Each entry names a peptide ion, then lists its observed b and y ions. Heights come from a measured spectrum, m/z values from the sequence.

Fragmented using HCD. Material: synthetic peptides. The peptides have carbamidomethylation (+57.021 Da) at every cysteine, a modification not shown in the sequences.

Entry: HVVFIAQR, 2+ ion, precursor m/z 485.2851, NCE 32
175.119 10 y(1)
237.135 47 b(2)
303.178 1 y(2)
336.203 6 b(3)
374.215 4 y(3)
483.271 2 b(4)
487.299 6 y(4)
596.355 1 b(5)
634.367 23 y(5)
667.393 1 b(6)
733.436 100 y(6)
832.504 31 y(7)

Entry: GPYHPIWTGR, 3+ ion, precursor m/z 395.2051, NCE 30
155.081 14 b(2)
167.098 1 y(3)^2+
175.119 9 y(1)
232.140 14 y(2)
260.137 2 y(4)^2+
276.632 1 b(5)^2+
318.145 1 b(3)
333.188 45 y(3)
365.206 15 y(6)^2+
433.735 9 y(7)^2+
455.204 10 b(4)
515.267 4 y(8)^2+
519.267 91 y(4)
552.257 5 b(5)
563.793 2 y(9)^2+
632.352 14 y(5)
665.341 8 b(6)
729.404 100 y(6)
866.463 2 y(7)

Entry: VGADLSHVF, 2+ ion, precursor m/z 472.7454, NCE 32
157.097 62 b(2)
166.086 36 y(1)
228.134 11 b(3)
265.155 5 y(2)
340.672 3 b(7)^2+
343.161 7 b(4)
402.214 34 y(3)
489.246 28 y(4)
602.330 20 y(5)
680.336 62 b(7)
717.357 26 y(6)
788.394 26 y(7)
845.415 100 y(8)

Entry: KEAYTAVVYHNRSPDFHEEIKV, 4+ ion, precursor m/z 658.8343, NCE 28
118.086 50 y(1)
246.181 28 y(2)
329.182 20 b(3)
359.265 20 y(3)
451.243 58 y(7)^2+
590.957 16 y(14)^3+
664.330 30 b(6)
715.676 22 b(18)^3+
735.870 23 y(12)^2+
758.691 100 b(19)^3+
763.398 28 b(7)
792.397 50 y(20)^3+
796.385 71 b(20)^3+
804.400 41 y(13)^2+
835.412 39 y(21)^3+
839.084 20 b(21)^3+
866.426 80 b(15)^2+
885.932 44 y(14)^2+
901.478 19 y(7)
935.466 50 y(15)^2+
985.000 16 y(16)^2+
1071.042 14 y(18)^2+
1152.574 14 y(19)^2+

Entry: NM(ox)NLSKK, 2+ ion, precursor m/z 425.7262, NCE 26
147.113 39 y(1)
262.086 49 b(2)
275.208 12 y(2)
362.240 32 y(3)
368.705 46 y(6)^2+
376.129 18 b(3)
475.324 18 y(4)
489.213 18 b(4)
576.245 7 b(5)
589.367 100 y(5)
704.340 4 b(6)
736.402 23 y(6)

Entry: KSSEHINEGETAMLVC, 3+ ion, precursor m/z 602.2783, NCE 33
179.048 100 y(1)
216.134 1 b(2)
278.117 22 y(2)
391.201 1 y(3)
398.701 1 b(7)^2+
432.209 1 b(4)
463.222 1 b(8)^2+
491.733 1 b(9)^2+
556.254 5 b(10)^2+
569.268 3 b(5)
593.279 1 y(5)
606.778 14 b(11)^2+
642.297 32 b(12)^2+
682.352 3 b(6)
687.313 1 y(12)^2+
694.326 1 y(6)
707.817 10 b(13)^2+
764.359 2 b(14)^2+
796.395 1 b(7)
925.437 1 b(8)
982.459 1 b(9)
1111.501 1 b(10)
1212.549 1 b(11)
1283.586 2 b(12)
1414.627 1 b(13)

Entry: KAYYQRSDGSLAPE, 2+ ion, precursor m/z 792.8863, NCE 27
148.060 1 y(1)
200.139 2 b(2)
245.113 100 y(2)
316.150 12 y(3)
363.203 2 b(3)
506.746 1 b(8)^2+
526.266 1 b(4)
535.257 1 b(9)^2+
573.288 1 y(6)
578.773 4 b(10)^2+
635.315 13 b(11)^2+
654.325 1 b(5)
670.833 56 b(12)^2+
719.360 6 b(13)^2+
810.426 1 b(6)
897.458 1 b(7)
931.448 1 y(9)
1012.485 4 b(8)
1059.506 1 y(10)
1069.506 1 b(9)
1156.538 1 b(10)
1222.570 2 y(11)
1269.622 6 b(11)
1340.659 34 b(12)
1385.633 2 y(12)
1456.670 2 y(13)

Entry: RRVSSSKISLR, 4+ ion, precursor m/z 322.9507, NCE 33
157.108 7 b(2)^2+
175.119 55 y(1)
250.159 4 b(4)^2+
288.203 20 y(2)
293.675 7 b(5)^2+
305.523 4 b(8)^3+
337.191 12 b(6)^2+
375.235 100 y(3)
401.238 65 b(7)^2+
488.319 21 y(4)
499.310 4 b(4)
586.342 6 b(5)

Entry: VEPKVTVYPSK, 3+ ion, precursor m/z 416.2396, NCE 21
147.113 1 y(1)
166.102 1 y(3)^2+
229.118 21 b(2)
234.145 1 y(2)
247.634 1 y(4)^2+
277.171 1 b(5)^2+
327.695 1 b(6)^2+
331.198 8 y(3)
347.692 1 y(6)^2+
377.229 1 b(7)^2+
458.761 1 b(8)^2+
461.274 3 y(8)^2+
494.261 6 y(4)
509.800 100 y(9)^2+
553.334 1 b(5)
574.322 4 y(10)^2+
593.329 2 y(5)
654.382 1 b(6)
694.377 4 y(6)
753.451 2 b(7)
793.445 8 y(7)
916.514 1 b(8)
921.540 1 y(8)

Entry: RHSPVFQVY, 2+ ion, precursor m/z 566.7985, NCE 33
182.081 46 y(1)
239.630 4 b(4)^2+
281.150 27 y(2)
289.164 46 b(5)^2+
294.167 16 b(2)
362.698 41 b(6)^2+
381.199 23 b(3)
409.208 2 y(3)
426.727 69 b(7)^2+
476.262 6 b(8)^2+
478.252 2 b(4)
556.277 1 y(4)
577.320 100 b(5)
724.389 70 b(6)
752.398 1 y(6)
852.448 69 b(7)
951.516 6 b(8)

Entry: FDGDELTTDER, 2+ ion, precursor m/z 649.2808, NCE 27
175.119 8 y(1)
263.103 53 b(2)
304.162 46 y(2)
320.124 13 b(3)
419.188 10 y(3)
435.151 21 b(4)
520.236 33 y(4)
564.194 13 b(5)
575.747 1 y(10)^2+
621.284 100 y(5)
677.278 8 b(6)
734.368 64 y(6)
778.325 2 b(7)
863.411 43 y(7)
978.437 14 y(8)
994.400 3 b(9)
1035.459 83 y(9)
1150.486 35 y(10)

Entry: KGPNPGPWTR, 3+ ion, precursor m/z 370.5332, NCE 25
175.119 6 y(1)
186.124 1 b(2)
199.113 1 b(4)^2+
247.640 8 b(5)^2+
276.150 4 b(6)^2+
276.167 8 y(2)
280.153 30 y(4)^2+
283.176 1 b(3)
308.664 1 y(5)^2+
357.190 12 y(6)^2+
397.219 72 b(4)
462.246 22 y(3)
551.294 16 b(6)
559.299 100 y(4)
616.320 15 y(5)
648.346 1 b(7)
713.373 2 y(6)

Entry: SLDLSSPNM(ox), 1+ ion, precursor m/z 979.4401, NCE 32
166.053 4 y(1)
201.123 5 b(2)
280.096 19 y(2)
316.150 17 b(3)
377.149 100 y(3)
429.234 2 b(4)
464.181 20 y(4)
516.266 1 b(5)
551.213 2 y(5)
603.298 1 b(6)
664.297 1 y(6)
779.324 1 y(7)